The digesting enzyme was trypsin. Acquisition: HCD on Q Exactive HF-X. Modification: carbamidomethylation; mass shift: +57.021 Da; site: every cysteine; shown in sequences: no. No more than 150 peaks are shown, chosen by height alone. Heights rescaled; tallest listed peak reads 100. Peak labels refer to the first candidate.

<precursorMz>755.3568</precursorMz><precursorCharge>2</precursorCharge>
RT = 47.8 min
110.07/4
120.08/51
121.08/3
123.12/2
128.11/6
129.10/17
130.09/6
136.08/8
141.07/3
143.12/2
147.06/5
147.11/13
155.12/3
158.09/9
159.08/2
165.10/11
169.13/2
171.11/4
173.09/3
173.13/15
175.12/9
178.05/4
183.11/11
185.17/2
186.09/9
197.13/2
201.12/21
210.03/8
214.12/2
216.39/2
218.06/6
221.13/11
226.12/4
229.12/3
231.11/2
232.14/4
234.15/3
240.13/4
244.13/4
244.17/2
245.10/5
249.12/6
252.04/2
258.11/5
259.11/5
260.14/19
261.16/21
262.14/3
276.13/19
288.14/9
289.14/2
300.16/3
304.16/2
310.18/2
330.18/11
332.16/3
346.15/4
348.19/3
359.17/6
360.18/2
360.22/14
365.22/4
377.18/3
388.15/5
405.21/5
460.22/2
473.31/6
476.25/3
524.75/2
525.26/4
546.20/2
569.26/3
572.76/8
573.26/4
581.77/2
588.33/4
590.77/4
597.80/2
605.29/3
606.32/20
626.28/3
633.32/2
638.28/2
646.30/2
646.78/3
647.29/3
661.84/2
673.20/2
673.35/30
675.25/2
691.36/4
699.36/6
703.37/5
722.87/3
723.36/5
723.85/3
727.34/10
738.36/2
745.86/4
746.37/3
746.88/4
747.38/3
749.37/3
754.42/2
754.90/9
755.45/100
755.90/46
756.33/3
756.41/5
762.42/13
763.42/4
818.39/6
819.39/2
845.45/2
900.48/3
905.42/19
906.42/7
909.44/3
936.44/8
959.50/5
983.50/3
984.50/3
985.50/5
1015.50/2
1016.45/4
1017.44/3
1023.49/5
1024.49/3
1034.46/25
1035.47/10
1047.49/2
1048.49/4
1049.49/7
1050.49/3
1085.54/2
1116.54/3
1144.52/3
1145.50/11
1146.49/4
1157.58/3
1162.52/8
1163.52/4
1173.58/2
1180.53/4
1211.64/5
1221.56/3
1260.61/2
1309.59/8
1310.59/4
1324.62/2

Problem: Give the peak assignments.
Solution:
120.08 → Imm-F
1034.46 → y9
201.12 → b2
261.16 → y2
276.13 → int. FQ
905.42 → y8
129.10 → y1-H2O
173.13 → a2
360.22 → y3
147.11 → y1
1145.50 → y10-NH3
330.18 → b3-H2O
183.11 → b2-H2O
221.13 → int. TF-CO
1035.47 → y9 13C
572.76 → y10-H2O^2+
1162.52 → y10
1309.59 → y11
906.42 → y8 13C
130.09 → y1-NH3
473.31 → y4
249.12 → int. TF
818.39 → y7
703.37 → y6
258.11 → int. QE
1163.52 → y10 13C
588.33 → y5
1016.45 → y9-H2O
1310.59 → y11 13C
573.26 → y10-H2O^2+ 13C
244.13 → y2-NH3
377.18 → int. TFQ
1144.52 → y10-H2O
476.25 → b4
348.19 → b3
121.08 → Imm-F 13C
605.29 → b5
1017.44 → y9-NH3
229.12 → int. DI
646.78 → y11-NH3^2+
819.39 → y7 13C
581.77 → y10^2+
231.11 → int. TF-H2O
214.12 → int. VN

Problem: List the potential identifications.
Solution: VTFQESDN[+0.9840]DIVNK
Assignment confidence: firm
Runners-up: none found

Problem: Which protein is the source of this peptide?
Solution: Photosystem I reaction center subunit XI (psaL, D1J7C4), residues 99 to 111.

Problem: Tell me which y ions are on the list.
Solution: y1, y2, y3, y4, y5, y6, y7, y8, y9, y10 and y11.